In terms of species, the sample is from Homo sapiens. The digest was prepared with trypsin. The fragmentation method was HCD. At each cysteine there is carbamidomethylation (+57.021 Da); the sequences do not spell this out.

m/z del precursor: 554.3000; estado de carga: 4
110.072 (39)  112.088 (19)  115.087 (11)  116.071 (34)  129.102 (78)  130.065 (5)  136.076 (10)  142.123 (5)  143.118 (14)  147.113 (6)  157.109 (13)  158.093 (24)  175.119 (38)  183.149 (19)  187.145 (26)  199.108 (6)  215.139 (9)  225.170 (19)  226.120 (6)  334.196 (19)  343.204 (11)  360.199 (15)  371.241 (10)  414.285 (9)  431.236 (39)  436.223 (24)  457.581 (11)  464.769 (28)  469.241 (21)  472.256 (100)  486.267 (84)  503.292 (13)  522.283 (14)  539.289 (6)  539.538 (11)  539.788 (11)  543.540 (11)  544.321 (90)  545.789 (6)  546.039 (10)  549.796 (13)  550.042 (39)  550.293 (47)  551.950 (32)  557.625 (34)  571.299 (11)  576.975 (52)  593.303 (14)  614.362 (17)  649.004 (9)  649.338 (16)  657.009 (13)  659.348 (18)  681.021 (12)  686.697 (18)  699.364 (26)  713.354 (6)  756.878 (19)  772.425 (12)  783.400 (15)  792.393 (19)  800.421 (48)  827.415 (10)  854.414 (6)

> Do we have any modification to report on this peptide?
No, nothing to report.

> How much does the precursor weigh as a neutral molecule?
2213.171 Da. Working: subtract the proton mass 1.00728 from the m/z, then multiply by 4.

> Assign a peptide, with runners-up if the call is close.
* RITDKADTNRDRIDIANAR | 99%

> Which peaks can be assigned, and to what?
[(175.119, "y1+"), (360.199, "y3+"), (431.236, "y4+"), (544.321, "y5+"), (659.348, "y6+"), (772.425, "y7+"), (464.769, "y8++"), (522.283, "y9++"), (472.256, "y12+++"), (576.975, "y15+++"), (649.004, "y17+++"), (686.697, "y18+++"), (371.241, "b3+"), (486.267, "b4+"), (614.362, "b5+"), (343.204, "b6++"), (800.421, "b7+"), (557.625, "b14+++"), (657.009, "b17+++"), (157.109, "y1-H2O+"), (158.093, "y1-NH3+"), (699.364, "y12-NH3++"), (756.878, "y13-NH3++"), (792.393, "y14-NH3++"), (469.241, "b4-NH3+"), (334.196, "b6-H2O++"), (783.400, "b7-NH3+"), (827.415, "b14-NH3++"), (549.796, "precursor-H2O++++"), (550.042, "precursor-NH3++++"), (187.145, "internal-IT-CO"), (215.139, "internal-IT"), (112.088, "imm. R-NH3"), (550.293, "precursor-NH3++++ M+1"), (649.338, "y17+++ M+1")]